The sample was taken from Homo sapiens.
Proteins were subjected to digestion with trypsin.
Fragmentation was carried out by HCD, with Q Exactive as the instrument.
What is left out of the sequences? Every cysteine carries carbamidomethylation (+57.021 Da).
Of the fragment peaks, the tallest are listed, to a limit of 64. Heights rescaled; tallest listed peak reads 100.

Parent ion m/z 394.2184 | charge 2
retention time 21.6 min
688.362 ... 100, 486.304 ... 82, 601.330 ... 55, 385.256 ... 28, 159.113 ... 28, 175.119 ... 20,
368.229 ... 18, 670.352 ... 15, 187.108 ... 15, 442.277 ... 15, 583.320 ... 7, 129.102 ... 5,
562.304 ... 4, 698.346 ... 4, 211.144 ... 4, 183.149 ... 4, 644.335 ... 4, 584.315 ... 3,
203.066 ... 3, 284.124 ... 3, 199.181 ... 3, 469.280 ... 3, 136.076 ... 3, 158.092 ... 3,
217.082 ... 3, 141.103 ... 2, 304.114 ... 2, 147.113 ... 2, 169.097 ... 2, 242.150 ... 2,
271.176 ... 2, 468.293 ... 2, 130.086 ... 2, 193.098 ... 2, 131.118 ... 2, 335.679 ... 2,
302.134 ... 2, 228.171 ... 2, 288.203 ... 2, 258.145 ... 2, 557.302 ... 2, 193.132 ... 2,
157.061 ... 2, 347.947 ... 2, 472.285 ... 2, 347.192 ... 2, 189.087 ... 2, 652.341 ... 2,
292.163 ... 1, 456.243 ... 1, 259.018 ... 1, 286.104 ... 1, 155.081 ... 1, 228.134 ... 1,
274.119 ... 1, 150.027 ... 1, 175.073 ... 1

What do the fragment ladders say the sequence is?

Precursor m/z 394.2184 at 2+ works out to 786.422 Da neutral mass.

y ladder, read from the C-terminal end, beginning with water plus a proton (19.018):
y1 175.119: +156.101 = R
y2 288.203: +113.084 = L/I
y3 385.256: +97.053 = P
y4 486.304: +101.048 = T
y5 601.330: +115.026 = a gap consistent with D
y6 688.362: +87.032 = S
Between the last y ion and the whole peptide (MH+): 99.07 = V

From the N-terminus, the b series, with one proton (1.007) as its origin:
b2 187.108: +186.101 = tentatively S + V, order unknown
b3 302.134: +115.026 = a gap consistent with D

The steps fix VS[115.026]TPLR, where a mass stands for residues that they leave open. Read L as L or I.

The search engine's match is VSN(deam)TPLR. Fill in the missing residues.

N(deam) accounts for the 115.026 gap (calc. 115.027).
Total: 786.424 Da calculated, 786.422 Da from the precursor.

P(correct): 99%
Assignments: 175.119 y1, 288.203 y2, 385.256 y3, 486.304 y4, 601.330 y5, 688.362 y6, 187.108 b2, 302.134 b3, 158.092 y1-NH3, 271.176 y2-NH3, 368.229 y3-NH3, 468.293 y4-H2O, 469.280 y4-NH3, 583.320 y5-H2O, 292.163 y5-H2O++, 670.352 y6-H2O, 335.679 y6-H2O++, 169.097 b2-H2O, 284.124 b3-H2O, 159.113 a2, 175.073 int SN(deam)-CO, 183.149 int PL-CO, 189.087 int N(deam)T-CO, 203.066 int SN(deam), 211.144 int PL, 217.082 int N(deam)T, 286.104 int SN(deam)T-H2O, 304.114 int SN(deam)T